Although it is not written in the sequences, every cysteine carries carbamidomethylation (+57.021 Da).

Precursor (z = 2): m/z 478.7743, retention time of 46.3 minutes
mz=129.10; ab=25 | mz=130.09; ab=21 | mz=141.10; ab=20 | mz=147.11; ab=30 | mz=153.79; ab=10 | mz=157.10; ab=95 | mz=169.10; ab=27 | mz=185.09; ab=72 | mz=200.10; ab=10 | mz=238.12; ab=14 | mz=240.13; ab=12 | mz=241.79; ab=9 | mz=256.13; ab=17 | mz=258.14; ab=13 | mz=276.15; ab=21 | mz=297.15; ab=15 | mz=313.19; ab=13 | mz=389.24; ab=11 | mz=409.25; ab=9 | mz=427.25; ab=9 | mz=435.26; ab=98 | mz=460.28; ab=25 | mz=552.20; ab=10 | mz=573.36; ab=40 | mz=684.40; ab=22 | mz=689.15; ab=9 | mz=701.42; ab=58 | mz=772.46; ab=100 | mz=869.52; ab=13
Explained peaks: y(7)+ at 772.46 | y(8)++ at 435.26 | a(2)+ at 157.10 | b(2)+ at 185.09 | y(6)+ at 701.42 | y(5)+ at 573.36 | y(1)+ at 147.11 | internal PA at 169.10 | y(4)+ at 460.28 | y(1)-H2O+ at 129.10 | y(6)-NH3+ at 684.40 | y(2)+ at 276.15 | y(1)-NH3+ at 130.09 | internal PA-CO at 141.10 | b(3)+ at 256.13 | internal PAQ at 297.15 | b(3)-H2O+ at 238.12 | internal AQL at 313.19 | y(2)-H2O+ at 258.14 | y(8)+ at 869.52 | y(3)+ at 389.24 | internal AQ at 200.10
Proposed peptide: SPAQLALEK - almost certain, 99%
Chemical formula: C42H73N11O14 | Calculated monoisotopic mass: 955.5338 Da | Precursor error: +0.2 ppm | Matched intensity: 92% | Protein match: Vitellogenin-6 (BV898_08330, A0A1W0WQU7) | Location: 1387-1395 | Organism: Hypsibius exemplaris

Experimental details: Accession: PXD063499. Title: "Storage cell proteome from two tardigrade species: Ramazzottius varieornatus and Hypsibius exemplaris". The study covers Ramazzottius varieornatus and Hypsibius exemplaris. Proteins were subjected to digestion with trypsin. Run on Orbitrap Exploris 480, fragmented with HCD.